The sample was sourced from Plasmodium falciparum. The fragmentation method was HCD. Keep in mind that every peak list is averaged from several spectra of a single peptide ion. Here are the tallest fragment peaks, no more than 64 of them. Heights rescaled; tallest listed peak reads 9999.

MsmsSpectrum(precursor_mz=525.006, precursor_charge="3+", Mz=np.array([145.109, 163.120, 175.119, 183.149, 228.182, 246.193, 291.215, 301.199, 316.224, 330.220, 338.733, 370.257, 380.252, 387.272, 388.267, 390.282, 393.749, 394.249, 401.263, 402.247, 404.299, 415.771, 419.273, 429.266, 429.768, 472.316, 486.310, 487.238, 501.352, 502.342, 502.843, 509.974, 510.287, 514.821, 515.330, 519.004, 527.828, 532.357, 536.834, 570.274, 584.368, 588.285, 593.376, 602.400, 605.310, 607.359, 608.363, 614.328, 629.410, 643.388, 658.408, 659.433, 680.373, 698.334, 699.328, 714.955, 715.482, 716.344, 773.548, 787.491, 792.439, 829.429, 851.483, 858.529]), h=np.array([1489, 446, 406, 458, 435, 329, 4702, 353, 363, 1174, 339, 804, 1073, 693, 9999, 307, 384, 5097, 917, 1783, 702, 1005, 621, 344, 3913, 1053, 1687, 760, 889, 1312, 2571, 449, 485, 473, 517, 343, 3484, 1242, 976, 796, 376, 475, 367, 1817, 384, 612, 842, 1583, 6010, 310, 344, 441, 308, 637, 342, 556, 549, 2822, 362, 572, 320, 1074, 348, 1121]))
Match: (itraq4)-LK(itraq4)EQAITLPK(itraq4)
How sure: near certain
Close rivals: -
Modifications: an iTRAQ 4-plex tag on the N-terminus, an iTRAQ 4-plex tag on K2 and an iTRAQ 4-plex tag on K10; Bond coverage: 8 of 9
Ion assignments: 145.109 = tag ion, 291.215 = y1, 330.220 = b3²⁺, 370.257 = y2-H2O, 388.267 = y2, 394.249 = b4²⁺, 402.247 = internal K(itraq4)E, 429.768 = b5²⁺, 486.310 = b6²⁺, 501.352 = y3, 519.004 = precursor-H2O³⁺, 527.828 = b7-H2O²⁺, 536.834 = b7²⁺, 593.376 = b8²⁺, 602.400 = y4, 658.408 = y9²⁺, 659.433 = b3, 715.482 = y5, 787.491 = b4, 858.529 = b5